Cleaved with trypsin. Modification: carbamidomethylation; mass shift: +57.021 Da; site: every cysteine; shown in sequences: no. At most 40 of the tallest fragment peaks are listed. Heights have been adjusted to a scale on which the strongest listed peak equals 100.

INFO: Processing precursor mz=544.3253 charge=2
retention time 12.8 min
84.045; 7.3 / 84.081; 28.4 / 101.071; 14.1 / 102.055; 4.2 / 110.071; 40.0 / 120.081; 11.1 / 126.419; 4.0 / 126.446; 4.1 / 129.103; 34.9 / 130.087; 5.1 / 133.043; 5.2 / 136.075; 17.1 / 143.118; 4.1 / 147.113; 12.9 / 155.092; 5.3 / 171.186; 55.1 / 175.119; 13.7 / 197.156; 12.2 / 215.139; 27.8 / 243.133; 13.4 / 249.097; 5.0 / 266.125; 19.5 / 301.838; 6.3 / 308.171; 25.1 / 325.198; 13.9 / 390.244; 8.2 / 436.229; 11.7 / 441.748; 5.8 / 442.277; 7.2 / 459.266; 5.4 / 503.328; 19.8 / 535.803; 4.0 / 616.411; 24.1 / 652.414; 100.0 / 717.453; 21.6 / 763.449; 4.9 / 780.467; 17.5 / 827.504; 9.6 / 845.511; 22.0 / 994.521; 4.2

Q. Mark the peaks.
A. [(129.103, "y1-18"), (84.081, "imm(K-17)"), (215.139, "a2"), (616.411, "y5"), (845.511, "y7"), (717.453, "y6"), (503.328, "y4"), (101.071, "imm(Q)"), (243.133, "b2"), (147.113, "y1"), (827.504, "y7-18"), (390.244, "y3"), (84.045, "imm(E-18)"), (130.087, "y1-17"), (102.055, "imm(E)")]

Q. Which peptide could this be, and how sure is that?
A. LEQTLISRK, 99%

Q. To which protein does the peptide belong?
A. Histidine biosynthesis trifunctional protein (SMACR_02870, A0A8S8ZWA6), residues 303 to 311.